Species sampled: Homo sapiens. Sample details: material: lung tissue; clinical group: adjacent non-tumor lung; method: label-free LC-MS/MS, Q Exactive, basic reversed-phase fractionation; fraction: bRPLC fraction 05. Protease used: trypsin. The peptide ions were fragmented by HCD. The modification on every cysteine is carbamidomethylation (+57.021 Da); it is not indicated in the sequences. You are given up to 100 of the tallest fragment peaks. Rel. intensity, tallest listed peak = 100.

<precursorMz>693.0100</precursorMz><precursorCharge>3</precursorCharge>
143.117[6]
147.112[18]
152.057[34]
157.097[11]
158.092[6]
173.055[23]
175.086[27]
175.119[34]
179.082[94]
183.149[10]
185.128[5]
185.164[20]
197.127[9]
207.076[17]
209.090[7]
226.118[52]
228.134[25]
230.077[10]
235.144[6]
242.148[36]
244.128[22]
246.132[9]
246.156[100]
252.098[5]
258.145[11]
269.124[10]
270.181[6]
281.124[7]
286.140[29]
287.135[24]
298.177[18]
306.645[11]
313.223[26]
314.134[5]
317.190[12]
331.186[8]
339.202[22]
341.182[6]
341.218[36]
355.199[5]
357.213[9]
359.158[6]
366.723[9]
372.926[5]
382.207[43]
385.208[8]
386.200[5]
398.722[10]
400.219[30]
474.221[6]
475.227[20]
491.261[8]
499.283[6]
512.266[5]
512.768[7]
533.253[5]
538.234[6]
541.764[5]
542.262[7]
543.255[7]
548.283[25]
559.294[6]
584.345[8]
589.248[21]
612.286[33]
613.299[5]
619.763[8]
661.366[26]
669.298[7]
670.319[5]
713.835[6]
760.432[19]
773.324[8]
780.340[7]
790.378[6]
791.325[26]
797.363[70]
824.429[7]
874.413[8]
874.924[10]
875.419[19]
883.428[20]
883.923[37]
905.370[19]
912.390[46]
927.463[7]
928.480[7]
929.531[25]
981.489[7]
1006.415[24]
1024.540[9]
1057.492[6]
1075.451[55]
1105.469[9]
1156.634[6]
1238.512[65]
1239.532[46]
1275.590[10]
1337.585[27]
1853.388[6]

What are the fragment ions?
175.12: y1 | 246.16: y2 | 475.23: y4 | 612.29: y5 | 306.65: y5^2+ | 797.36: y7 | 912.39: y8 | 1075.45: y9 | 538.23: y9^2+ | 1238.51: y10 | 619.76: y10^2+ | 1337.59: y11 | 669.30: y11^2+ | 287.14: b2 | 400.22: b3 | 499.28: b4 | 158.09: y1-NH3 | 780.34: y7-NH3 | 269.12: b2-H2O | 382.21: b3-H2O | 228.13: VGA internal | 242.15: GAI internal | 270.18: LVG internal | 341.22: LVGA internal

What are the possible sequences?
[Carbamyl]-DKLVGAIVYYDGQHNDAR (confidence 98%)